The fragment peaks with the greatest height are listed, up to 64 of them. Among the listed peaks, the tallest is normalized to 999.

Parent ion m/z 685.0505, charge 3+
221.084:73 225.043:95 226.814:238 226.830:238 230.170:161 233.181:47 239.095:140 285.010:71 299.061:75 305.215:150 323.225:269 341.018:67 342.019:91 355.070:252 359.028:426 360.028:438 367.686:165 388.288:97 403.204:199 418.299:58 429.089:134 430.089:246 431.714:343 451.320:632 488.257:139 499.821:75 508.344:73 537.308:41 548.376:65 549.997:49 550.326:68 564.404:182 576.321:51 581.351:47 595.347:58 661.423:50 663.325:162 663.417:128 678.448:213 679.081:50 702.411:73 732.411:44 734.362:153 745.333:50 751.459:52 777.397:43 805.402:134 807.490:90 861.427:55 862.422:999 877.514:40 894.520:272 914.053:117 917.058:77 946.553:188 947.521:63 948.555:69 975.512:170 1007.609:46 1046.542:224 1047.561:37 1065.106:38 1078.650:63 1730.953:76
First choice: (tmtpro)-AGDDAAGLAISENLK(tmtpro)
Certainty: 0.99
Mods: a TMTpro tag on the N-terminus and a TMTpro tag on K15; Molecular formula: C76[13C]14H151N19[15N]4O30; Precursor error: -2.5 ppm; Share of listed intensity explained: 38%; Species: Bdellovibrio bacteriovorus; Neutral mass: 2052.130 Da
Ion assignments:
305.215  tag ion
451.320  y_1
564.404  y_2
661.423  y_3-NH3
663.325  b_4
678.448  y_3
734.362  b_5
805.402  b_6
807.490  y_4
862.422  b_7
894.520  y_5
975.512  b_8
1007.609  y_6
1046.542  b_9
1078.650  y_7

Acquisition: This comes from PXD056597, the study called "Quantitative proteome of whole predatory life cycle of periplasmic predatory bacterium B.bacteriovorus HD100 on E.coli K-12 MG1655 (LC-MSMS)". Origin (species): Bdellovibrio bacteriovorus HD100. Sample details: strain: HD100 and K-12 MG1655; material: cell pellet; genotype: wild type; medium: Ca/HEPES buffer. Enzymatic digestion was performed using trypsin. What were the spectra measured on? Orbitrap Fusion Lumos.